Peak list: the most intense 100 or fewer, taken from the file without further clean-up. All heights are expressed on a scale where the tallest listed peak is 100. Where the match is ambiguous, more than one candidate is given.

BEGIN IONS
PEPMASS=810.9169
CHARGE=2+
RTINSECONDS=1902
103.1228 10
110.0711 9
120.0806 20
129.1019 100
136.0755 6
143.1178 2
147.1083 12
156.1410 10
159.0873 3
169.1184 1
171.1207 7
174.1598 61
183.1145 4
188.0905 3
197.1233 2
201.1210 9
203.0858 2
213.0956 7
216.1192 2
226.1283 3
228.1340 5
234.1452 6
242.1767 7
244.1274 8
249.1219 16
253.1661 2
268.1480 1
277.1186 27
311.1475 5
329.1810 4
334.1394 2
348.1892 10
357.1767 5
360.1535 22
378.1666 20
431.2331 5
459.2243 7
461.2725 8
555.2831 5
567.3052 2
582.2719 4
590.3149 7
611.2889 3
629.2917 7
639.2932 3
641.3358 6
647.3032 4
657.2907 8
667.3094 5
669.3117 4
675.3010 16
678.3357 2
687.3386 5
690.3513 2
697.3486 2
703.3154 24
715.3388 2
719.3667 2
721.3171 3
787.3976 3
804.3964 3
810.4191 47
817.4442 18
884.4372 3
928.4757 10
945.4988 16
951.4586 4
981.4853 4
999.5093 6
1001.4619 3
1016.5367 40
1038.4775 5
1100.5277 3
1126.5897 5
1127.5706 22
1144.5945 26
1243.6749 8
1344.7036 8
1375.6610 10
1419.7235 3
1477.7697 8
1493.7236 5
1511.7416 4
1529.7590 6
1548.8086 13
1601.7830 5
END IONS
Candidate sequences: {"FETVQAQINELNSK": 0.99}
Mass error: +2.3 ppm; Share of listed intensity explained: 50%; Bond coverage: 10 of 13; Order not shown by the fragments: F1-E2, I8-N9, S13-K14
Annotation: 120.0806 (imm(F)) | 129.1019 (y1-18) | 234.1452 (y2) | 249.1219 (a2) | 277.1186 (b2) | 329.1810 (int. TVQ) | 348.1892 (y3) | 357.1767 (int. INE) | 360.1535 (b3-18) | 378.1666 (b3) | 459.2243 (b4-18) | 461.2725 (y4) | 590.3149 (y5) | 687.3386 (y6-17) | 804.3964 (b7) | 817.4442 (y7) | 928.4757 (y8-17) | 945.4988 (y8) | 999.5093 (y9-17) | 1016.5367 (y9) | 1126.5897 (y10-18) | 1127.5706 (y10-17) | 1144.5945 (y10) | 1243.6749 (y11) | 1344.7036 (y12)

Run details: enzyme=trypsin.